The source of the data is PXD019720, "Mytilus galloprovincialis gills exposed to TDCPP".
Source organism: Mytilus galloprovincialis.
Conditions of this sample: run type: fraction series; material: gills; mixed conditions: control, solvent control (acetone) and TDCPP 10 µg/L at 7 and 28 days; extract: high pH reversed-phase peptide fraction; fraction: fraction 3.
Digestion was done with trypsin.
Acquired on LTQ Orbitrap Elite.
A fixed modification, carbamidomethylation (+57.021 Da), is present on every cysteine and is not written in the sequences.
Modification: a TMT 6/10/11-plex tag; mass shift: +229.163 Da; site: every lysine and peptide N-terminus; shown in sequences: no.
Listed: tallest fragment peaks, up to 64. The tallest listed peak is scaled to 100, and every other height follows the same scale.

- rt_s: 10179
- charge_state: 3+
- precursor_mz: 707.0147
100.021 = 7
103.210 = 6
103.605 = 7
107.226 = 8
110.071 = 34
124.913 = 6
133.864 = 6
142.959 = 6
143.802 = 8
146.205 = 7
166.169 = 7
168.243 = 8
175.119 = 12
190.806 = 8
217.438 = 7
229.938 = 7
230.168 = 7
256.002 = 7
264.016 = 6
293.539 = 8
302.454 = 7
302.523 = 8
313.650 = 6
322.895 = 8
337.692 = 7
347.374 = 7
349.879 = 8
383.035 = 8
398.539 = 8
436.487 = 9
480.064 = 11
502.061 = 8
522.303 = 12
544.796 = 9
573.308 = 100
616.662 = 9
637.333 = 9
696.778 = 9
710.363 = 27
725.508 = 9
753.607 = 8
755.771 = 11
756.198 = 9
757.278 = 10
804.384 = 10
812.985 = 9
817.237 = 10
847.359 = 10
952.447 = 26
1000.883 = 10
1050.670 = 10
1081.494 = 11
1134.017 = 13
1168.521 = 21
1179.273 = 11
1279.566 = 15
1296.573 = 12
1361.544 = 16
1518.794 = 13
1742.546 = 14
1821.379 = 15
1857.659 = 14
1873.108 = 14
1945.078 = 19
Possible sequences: {"DIDHLQSEWEDYLAR": "very strong"}
Mass error: +0.1 ppm
Share of listed intensity explained: 38%
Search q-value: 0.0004
Source protein: Nesprin-1 (MGAL_10B088968, A0A8B6F2T3)
Protein positions: 998-1012
Observed mass: 2118.022 Da
Order not shown by the fragments: D1-D3, W9-E10, Y12-A14
Fragment assignments:
ion	m/z
imm. H	110.071
y1	175.119
intact tag	230.168
y4	522.303
b3	573.308
y5	637.333
b4	710.363
y7	952.447
y8	1081.494
y9	1168.521
y10-NH3	1279.566
y10	1296.573